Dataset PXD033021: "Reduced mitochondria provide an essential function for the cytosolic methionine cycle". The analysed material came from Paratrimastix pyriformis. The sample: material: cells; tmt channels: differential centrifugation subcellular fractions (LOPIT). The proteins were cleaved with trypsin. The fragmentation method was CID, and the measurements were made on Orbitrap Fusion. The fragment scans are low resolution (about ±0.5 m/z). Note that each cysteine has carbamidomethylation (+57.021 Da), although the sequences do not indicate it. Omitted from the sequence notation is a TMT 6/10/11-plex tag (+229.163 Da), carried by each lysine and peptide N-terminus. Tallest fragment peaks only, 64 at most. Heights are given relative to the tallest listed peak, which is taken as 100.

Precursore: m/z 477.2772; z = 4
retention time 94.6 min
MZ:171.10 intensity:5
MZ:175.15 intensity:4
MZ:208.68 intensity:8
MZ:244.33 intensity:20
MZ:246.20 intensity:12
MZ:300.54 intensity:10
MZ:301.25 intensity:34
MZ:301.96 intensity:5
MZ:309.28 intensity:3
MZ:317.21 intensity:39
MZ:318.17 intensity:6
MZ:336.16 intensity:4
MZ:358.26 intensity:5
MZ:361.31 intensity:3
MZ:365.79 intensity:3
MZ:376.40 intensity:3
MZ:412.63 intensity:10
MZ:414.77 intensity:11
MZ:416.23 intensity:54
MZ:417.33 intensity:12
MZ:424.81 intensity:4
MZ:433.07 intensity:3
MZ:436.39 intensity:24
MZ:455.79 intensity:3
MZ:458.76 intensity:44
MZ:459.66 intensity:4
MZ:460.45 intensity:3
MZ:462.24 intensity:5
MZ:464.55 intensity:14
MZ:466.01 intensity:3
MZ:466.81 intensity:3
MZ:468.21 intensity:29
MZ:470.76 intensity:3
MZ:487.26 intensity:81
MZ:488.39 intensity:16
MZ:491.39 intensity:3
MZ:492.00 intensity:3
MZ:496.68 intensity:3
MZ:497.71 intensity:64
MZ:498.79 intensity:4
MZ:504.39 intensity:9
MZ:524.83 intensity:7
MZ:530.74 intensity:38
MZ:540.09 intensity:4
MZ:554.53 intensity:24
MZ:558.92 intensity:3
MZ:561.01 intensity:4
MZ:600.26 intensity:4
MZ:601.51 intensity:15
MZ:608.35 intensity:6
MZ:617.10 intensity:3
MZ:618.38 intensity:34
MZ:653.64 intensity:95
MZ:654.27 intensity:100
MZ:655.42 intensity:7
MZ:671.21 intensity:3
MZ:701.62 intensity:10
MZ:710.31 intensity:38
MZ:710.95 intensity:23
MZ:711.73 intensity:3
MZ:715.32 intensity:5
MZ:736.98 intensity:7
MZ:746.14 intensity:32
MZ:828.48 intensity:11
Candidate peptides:
1. HIHLYNIDAIAVAAR, probability 0.99
Mods: only the fixed ones | Backbone bonds with an ion: 9 of 14 | Neutral mass: 1905.080 Da | Residues whose order the peaks leave open: H1-N6
Annotation:
| m/z | ion |
|---|---|
| 654.27 | b9 2+ |
| 487.26 | y5 |
| 497.71 | b11 3+ |
| 416.23 | y4 |
| 317.21 | y3 |
| 710.31 | b10 2+ |
| 530.74 | b12 3+ |
| 618.38 | b8 2+ |
| 746.14 | b11 2+ |
| 554.53 | b13 3+ |
| 436.39 | b9 3+ |
| 244.33 | y5 2+ |
| 488.39 | y5 13C |
| 417.33 | y4 13C |
| 246.20 | y2 |
| 701.62 | b10-H2O 2+ |
| 412.63 | b8 3+ |
| 504.39 | b6 2+ |
| 208.68 | y4 2+ |
| 175.15 | y1 |
| 561.01 | b7 2+ |
| 336.16 | y7 2+ |